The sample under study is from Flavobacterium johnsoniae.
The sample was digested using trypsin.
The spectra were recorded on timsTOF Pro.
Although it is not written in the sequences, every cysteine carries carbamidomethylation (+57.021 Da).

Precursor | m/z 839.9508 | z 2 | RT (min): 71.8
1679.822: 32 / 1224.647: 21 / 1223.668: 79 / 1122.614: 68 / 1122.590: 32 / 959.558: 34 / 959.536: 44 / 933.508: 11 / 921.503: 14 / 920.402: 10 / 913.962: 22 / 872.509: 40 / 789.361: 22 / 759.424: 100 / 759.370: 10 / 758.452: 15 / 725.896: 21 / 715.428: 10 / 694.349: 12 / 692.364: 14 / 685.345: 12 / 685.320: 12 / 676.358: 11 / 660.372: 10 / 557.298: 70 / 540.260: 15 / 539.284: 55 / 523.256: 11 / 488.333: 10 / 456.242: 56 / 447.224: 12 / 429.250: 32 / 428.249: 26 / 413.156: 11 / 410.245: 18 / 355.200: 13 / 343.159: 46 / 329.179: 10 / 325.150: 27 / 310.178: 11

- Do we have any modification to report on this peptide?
  Yes, this peptide has deamidation on Q14.

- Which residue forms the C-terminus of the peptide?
  Lysine, written K.

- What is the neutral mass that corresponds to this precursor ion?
  1677.887 Da, calculated as (m/z − 1.00728) × 2.

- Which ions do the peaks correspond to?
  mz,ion
325.150,b3-H2O
329.179,int. NIT
343.159,b3
428.249,y8-NH3++
456.242,b4
539.284,b5-H2O
540.260,b5-NH3
557.298,b5
725.896,y13++
759.424,y7
872.509,y8
959.536,y9
1122.614,y10
1223.668,y11

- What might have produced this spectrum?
  EVNITYSLPSSLVQ[Deamidated]K (90%)